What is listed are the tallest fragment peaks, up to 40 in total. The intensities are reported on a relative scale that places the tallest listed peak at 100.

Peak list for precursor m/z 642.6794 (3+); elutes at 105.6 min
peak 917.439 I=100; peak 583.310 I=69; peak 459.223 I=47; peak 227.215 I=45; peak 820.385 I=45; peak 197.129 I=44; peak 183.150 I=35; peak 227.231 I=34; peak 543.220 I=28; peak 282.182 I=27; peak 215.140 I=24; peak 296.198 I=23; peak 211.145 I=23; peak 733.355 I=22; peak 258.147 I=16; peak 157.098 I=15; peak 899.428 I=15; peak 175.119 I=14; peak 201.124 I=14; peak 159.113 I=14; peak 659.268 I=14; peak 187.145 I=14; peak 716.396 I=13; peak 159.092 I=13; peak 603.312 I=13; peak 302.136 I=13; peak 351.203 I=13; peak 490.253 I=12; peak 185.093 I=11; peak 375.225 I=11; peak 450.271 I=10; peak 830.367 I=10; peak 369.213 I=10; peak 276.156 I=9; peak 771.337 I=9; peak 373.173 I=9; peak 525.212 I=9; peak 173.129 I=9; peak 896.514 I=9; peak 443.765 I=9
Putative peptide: ITVPIASVDIPSGWDVEK
Reliability: 0.90
Share of listed intensity explained: 76%
Protein: NAD(P)H-hydrate epimerase (naxe, Q6DHK1)
Location: 205-222
Organism: Danio rerio
Precursor neutral mass: 1925.016 Da
Order taken from the database: I1-T2, V3-D9, G13-W14, E17-K18
Ions assigned:
peak 917.439 I=100 = y8; peak 583.310 I=69 = int PIASVD; peak 459.223 I=47 = y8++; peak 227.215 I=45 = unassigned; peak 820.385 I=45 = y7; peak 197.129 I=44 = b2-H2O; peak 183.150 I=35 = int PI-CO; peak 227.231 I=34 = unassigned; peak 543.220 I=28 = int PSGWD; peak 282.182 I=27 = int PIA; peak 215.140 I=24 = b2; peak 296.198 I=23 = b3-H2O; peak 211.145 I=23 = int PI; peak 733.355 I=22 = y6; peak 258.147 I=16 = y2-H2O; peak 157.098 I=15 = int PS-CO; peak 899.428 I=15 = y8-H2O; peak 175.119 I=14 = unassigned; peak 201.124 I=14 = int TV; peak 159.113 I=14 = unassigned; peak 659.268 I=14 = unassigned; peak 187.145 I=14 = a2; peak 716.396 I=13 = unassigned; peak 159.092 I=13 = Imm-W; peak 603.312 I=13 = unassigned; peak 302.136 I=13 = int SVD; peak 351.203 I=13 = unassigned; peak 490.253 I=12 = y4; peak 185.093 I=11 = int PS; peak 375.225 I=11 = y3; peak 450.271 I=10 = unassigned; peak 830.367 I=10 = unassigned; peak 369.213 I=10 = int PIAS; peak 276.156 I=9 = y2; peak 771.337 I=9 = unassigned; peak 373.173 I=9 = int ASVD; peak 525.212 I=9 = unassigned; peak 173.129 I=9 = int TV-CO; peak 896.514 I=9 = b9; peak 443.765 I=9 = unassigned

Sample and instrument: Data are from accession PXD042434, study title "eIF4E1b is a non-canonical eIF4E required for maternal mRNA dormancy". The sample is from Danio rerio. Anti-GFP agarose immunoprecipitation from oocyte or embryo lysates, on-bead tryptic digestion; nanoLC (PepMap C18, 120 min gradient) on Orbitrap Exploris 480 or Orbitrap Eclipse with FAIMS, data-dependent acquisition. Proteolytic enzyme: trypsin. The experiment used HCD for fragmentation.